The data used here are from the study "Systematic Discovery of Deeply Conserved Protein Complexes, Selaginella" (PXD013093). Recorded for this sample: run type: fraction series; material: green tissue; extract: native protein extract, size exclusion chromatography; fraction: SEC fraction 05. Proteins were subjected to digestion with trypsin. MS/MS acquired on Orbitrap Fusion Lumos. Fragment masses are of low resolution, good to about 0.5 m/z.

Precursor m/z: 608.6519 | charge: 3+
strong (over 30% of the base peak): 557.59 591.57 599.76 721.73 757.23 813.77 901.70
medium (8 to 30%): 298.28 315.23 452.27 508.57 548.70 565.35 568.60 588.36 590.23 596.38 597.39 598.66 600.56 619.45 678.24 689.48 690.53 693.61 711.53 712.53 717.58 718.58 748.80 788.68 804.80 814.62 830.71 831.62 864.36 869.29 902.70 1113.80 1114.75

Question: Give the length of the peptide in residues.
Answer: Residue count: 17.

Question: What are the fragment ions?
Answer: 588.36: y4, 689.48: y5, 788.68: y6, 1113.80: y10, 557.59: y10++, 678.24: y12++, 721.73: y13++, 813.77: y15++, 864.36: y16++, 711.53: b7, 568.60: b12++, 804.80: y15-H2O++, 693.61: b7-H2O, 757.23: y14++ or b15++, 690.53: y5 M+1, 712.53: b7 M+1, 1114.75: y10 M+1

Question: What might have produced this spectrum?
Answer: PTLASIQPGGNVTFEHR (confidence 99%)

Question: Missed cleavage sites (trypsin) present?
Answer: Missed sites: 0.

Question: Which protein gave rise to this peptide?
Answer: Apple domain-containing protein (SELMODRAFT_430784, D8TAI2), residues 346 to 362 (not unique: other genes encoding it, 1).

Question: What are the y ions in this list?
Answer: y4, y5, y6, y10, y12, y13, y15 and y16.

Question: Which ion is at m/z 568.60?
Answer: At m/z 568.60 the ion is b12++, which denotes the first 12 residues (PTLASIQPGGNV), charge 2+.